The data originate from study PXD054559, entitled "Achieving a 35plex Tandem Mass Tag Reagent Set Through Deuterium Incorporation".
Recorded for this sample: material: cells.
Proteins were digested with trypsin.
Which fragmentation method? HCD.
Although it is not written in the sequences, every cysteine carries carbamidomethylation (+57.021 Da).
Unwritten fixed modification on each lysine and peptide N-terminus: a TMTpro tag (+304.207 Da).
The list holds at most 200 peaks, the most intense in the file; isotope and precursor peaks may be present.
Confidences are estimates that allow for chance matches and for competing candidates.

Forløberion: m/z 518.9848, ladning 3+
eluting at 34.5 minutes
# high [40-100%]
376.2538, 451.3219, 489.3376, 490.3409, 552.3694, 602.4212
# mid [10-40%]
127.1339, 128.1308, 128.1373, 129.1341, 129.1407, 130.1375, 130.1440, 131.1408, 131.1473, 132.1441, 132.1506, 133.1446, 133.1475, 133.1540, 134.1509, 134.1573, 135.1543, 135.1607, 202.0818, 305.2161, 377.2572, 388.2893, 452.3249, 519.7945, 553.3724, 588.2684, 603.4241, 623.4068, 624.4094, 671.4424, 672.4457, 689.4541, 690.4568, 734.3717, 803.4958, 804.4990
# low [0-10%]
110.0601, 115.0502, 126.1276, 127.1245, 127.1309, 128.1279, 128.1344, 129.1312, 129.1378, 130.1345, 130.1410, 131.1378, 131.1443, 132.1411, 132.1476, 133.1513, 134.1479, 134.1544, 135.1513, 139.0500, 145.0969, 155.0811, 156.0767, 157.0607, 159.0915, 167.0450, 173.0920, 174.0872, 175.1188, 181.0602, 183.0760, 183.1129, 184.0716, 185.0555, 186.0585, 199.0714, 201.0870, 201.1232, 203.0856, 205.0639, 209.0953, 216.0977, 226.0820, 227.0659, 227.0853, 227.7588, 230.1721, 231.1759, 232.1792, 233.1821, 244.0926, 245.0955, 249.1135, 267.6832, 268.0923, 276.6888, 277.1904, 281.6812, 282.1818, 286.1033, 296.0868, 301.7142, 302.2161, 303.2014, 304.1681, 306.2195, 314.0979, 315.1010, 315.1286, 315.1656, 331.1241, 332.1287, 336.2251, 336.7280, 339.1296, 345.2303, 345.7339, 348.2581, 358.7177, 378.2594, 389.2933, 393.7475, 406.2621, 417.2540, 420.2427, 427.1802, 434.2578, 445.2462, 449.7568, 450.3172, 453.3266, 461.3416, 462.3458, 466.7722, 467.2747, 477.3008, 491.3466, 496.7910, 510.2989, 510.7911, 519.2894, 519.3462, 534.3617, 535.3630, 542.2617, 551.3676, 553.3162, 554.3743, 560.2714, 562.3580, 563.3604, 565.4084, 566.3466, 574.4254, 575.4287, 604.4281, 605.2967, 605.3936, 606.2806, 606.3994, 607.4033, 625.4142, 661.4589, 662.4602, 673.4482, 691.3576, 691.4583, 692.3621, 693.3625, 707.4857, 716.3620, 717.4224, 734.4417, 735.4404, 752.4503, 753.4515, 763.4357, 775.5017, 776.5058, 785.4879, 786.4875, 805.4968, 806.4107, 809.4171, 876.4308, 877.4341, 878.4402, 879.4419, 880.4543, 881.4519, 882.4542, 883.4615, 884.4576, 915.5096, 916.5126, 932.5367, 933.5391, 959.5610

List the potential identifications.
AILSNEATK
Match probability: 99%

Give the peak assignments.
126.1276 tag reporter, 127.1245 tag reporter, 127.1309 tag reporter, 127.1339 tag reporter, 128.1279 tag reporter, 128.1308 tag reporter, 128.1344 tag reporter, 128.1373 tag reporter, 129.1312 tag reporter, 129.1341 tag reporter, 129.1378 tag reporter, 129.1407 tag reporter, 130.1345 tag reporter, 130.1375 tag reporter, 130.1410 tag reporter, 130.1440 tag reporter, 131.1378 tag reporter, 131.1408 tag reporter, 131.1443 tag reporter, 131.1473 tag reporter, 132.1411 tag reporter, 132.1441 tag reporter, 132.1476 tag reporter, 132.1506 tag reporter, 133.1446 tag reporter, 133.1475 tag reporter, 133.1513 tag reporter, 133.1540 tag reporter, 134.1479 tag reporter, 134.1509 tag reporter, 134.1544 tag reporter, 134.1573 tag reporter, 135.1513 tag reporter, 135.1543 tag reporter, 135.1607 tag reporter, 145.0969 internal AT-CO, 155.0811 internal AT-H2O, 173.0920 internal AT, 174.0872 internal SN-CO, 183.0760 internal EA-H2O, 183.1129 internal LS-H2O, 184.0716 internal SN-H2O, 201.0870 internal EA, 201.1232 internal LS, 202.0818 internal SN, 203.0856 internal SN M+1, 216.0977 internal NE-CO, 226.0820 internal NE-H2O, 227.0853 internal NE-H2O M+1, 244.0926 internal NE, 245.0955 internal NE M+1, 267.6832 y(2)-H2O²⁺, 276.6888 y(2)²⁺, 277.1904 y(2)²⁺ M+1, 303.2014 y(3)-H2O²⁺, 305.2161 whole tag, 306.2195 whole tag M+1, 315.1286 internal NEA, 315.1656 internal LSN, 331.1241 internal SNE, 332.1287 internal SNE M+1, 348.2581 a(1), 376.2538 b(1), 377.2572 b(1) M+1, 378.2594 b(1) M+2, 451.3219 y(1), 452.3249 y(1) M+1, 453.3266 y(1) M+2, 461.3416 a(2), 462.3458 a(2) M+1, 489.3376 b(2), 490.3409 b(2) M+1, 491.3466 b(2) M+2, 534.3617 y(2)-H2O, 535.3630 y(2)-H2O M+1, 552.3694 y(2), 553.3724 y(2) M+1, 554.3743 y(2) M+2, 574.4254 a(3), 575.4287 a(3) M+1, 602.4212 b(3), 603.4241 b(3) M+1, 604.4281 b(3) M+2, 605.3936 y(3)-H2O, 606.3994 y(3)-H2O M+1, 607.4033 y(3)-H2O M+2, 623.4068 y(3), 624.4094 y(3) M+1, 625.4142 y(3) M+2, 661.4589 a(4), 662.4602 a(4) M+1, 671.4424 b(4)-H2O, 689.4541 b(4), 734.4417 y(4)-H2O, 752.4503 y(4), 775.5017 a(5), 785.4879 b(5)-H2O, 803.4958 b(5), 915.5096 b(6)-NH3, 932.5367 b(6)

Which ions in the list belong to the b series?
b1, b2, b3, b4, b5 and b6.

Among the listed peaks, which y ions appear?
y1, y2, y3 and y4.